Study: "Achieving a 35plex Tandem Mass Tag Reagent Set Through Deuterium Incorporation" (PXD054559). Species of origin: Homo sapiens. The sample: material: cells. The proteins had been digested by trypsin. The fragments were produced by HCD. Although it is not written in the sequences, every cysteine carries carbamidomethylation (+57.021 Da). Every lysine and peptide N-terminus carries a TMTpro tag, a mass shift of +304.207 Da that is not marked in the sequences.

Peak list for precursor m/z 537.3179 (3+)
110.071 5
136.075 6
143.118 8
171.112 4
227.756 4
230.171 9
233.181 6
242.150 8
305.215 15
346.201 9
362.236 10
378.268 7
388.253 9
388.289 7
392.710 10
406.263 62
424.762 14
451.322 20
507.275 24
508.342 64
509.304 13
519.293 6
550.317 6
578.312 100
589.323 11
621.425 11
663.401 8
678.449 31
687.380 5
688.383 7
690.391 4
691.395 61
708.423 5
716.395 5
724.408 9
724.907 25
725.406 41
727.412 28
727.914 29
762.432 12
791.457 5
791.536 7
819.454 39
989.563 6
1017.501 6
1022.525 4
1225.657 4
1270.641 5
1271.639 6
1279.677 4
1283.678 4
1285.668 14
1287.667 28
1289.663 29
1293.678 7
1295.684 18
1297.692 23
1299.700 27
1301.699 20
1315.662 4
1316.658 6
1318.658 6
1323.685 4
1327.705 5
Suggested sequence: no confident match
Precursor neutral mass: 1608.932 Da